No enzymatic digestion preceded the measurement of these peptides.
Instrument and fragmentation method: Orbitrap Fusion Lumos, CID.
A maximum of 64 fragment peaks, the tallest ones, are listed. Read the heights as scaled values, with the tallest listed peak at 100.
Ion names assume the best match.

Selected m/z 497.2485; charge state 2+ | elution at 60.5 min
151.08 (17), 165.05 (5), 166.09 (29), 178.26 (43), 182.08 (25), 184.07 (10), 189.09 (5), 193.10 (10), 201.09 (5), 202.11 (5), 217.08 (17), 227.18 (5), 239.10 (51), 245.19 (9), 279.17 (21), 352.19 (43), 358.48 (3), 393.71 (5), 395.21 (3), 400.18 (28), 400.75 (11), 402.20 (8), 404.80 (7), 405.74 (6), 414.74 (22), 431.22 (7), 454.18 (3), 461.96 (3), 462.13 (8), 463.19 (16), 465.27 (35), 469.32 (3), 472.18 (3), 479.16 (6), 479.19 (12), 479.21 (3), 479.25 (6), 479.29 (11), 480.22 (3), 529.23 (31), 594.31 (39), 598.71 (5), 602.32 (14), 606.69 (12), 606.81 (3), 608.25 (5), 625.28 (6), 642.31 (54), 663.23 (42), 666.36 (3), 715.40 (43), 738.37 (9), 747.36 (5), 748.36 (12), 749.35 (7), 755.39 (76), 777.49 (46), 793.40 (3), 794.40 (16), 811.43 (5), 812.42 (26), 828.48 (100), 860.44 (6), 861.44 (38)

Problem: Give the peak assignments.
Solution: 182.08 -> y(1) +Y; 239.10 -> y(2) +G; 352.19 -> y(3) +L; 465.27 -> y(4) +L; 594.31 -> y(5) +E; 793.40 -> y(7) +AQ; 201.09 -> b(2) +AE; 400.18 -> b(4) +AQ; 529.23 -> b(5) +E; 642.31 -> b(6) +L; 755.39 -> b(7) +L; 812.42 -> b(8) +G; 625.28 -> b(6)-NH3; 738.37 -> b(7)-NH3; 794.40 -> b(8)-H2O; 227.18 -> internal LL

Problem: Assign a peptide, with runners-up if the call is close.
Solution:
- AEAQELLGY [0.99]

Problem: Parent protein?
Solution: Large ribosomal subunit protein mL64 (GADD45GIP1, Q8TAE8), residues 158 to 166.

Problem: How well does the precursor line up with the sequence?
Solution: The computed m/z is 497.2480; the error is therefore +1.0 ppm.

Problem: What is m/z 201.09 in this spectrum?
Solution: m/z 201.09 is b(2): the first 2 residues (AE), charge 1+.